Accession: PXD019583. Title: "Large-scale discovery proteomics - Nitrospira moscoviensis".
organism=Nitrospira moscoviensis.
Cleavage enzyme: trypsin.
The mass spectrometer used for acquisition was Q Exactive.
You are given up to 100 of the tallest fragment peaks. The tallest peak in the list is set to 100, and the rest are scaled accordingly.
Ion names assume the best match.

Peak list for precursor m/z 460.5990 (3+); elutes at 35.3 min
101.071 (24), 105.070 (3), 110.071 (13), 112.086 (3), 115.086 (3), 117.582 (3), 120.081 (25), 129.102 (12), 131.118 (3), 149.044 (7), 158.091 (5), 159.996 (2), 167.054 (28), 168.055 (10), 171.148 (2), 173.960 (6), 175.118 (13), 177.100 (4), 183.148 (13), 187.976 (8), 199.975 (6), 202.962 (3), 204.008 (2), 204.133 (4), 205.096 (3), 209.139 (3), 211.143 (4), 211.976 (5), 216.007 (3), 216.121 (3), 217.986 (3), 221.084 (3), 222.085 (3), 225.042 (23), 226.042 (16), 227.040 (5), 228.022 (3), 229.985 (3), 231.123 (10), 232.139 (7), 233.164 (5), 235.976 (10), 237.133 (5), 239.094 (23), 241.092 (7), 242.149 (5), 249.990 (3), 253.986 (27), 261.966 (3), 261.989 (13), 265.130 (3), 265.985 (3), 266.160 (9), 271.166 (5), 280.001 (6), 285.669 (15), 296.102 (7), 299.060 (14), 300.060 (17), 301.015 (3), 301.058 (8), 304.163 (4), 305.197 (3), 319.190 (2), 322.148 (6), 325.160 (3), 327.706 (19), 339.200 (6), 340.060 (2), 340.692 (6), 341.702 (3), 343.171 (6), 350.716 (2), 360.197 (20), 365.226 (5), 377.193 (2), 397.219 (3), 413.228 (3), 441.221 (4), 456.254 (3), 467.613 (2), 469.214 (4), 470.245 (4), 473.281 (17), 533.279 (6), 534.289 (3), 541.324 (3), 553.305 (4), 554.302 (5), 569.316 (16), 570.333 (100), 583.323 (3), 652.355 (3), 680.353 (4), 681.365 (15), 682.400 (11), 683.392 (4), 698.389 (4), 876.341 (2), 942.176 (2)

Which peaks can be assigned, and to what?
y1 175.12, y2 232.14, y3 360.20, y4 473.28, y5 570.33, y5^2 285.67, y6 698.39, b2 266.16, b3 365.23, b5 569.32, b6 682.40, b6^2 341.70, y1-NH3 158.09, y3-NH3 343.17, y4-NH3 456.25, y5-NH3 553.31, y6-NH3 681.37, b7-NH3^2 397.22, a5 541.32, internal VGF 304.16, internal LQP 339.20, internal HVGF 441.22, Q immonium 101.07, H immonium 110.07, R-NH3 immonium 112.09, F immonium 120.08

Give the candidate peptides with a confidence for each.
KHVGFLQPLQGR, 0.99

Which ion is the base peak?
m/z 570.333: y5, the last 5 residues (PLQGR), charge 1+.

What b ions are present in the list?
b2, b3, b5 and b6.

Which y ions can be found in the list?
y1, y2, y3, y4, y5 and y6.